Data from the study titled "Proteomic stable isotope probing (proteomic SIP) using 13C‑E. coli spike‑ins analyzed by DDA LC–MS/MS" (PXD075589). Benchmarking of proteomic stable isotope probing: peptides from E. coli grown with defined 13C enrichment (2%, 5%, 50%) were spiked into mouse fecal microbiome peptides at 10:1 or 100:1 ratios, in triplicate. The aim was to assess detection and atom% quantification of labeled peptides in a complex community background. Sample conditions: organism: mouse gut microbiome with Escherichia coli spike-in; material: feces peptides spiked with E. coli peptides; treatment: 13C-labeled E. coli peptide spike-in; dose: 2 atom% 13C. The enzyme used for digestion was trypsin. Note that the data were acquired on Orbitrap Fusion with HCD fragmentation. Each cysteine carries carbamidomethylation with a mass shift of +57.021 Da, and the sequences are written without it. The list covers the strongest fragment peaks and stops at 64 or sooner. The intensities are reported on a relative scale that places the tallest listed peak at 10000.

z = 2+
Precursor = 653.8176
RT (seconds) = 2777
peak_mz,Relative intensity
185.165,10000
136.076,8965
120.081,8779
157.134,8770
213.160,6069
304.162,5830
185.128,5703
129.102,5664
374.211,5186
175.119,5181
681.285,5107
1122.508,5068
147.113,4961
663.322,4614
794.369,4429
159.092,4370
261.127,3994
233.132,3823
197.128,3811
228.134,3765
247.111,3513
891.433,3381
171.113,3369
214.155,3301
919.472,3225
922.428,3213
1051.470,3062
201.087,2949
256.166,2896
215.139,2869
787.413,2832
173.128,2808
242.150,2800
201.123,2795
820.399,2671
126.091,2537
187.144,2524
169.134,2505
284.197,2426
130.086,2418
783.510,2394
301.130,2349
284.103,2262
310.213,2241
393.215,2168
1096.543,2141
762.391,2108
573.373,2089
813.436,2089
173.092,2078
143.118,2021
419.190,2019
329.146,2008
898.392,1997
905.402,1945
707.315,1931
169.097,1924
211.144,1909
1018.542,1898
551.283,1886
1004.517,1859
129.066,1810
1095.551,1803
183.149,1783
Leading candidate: ALAEQLFDDER - near certain, 99%
Precursor error: +0.4 ppm
Residues the ladder does not order: A1-L2, F7-D8
Annotated peaks: 120.081 is imm(F) | 157.134 is a2 | 175.119 is y1 | 185.128 is b2 | 256.166 is b3 | 304.162 is y2 | 329.146 is internal AEQ | 419.190 is y3 | 681.285 is y5 | 794.369 is y6 | 905.402 is y7-NH3 | 922.428 is y7 | 1051.470 is y8 | 1122.508 is y9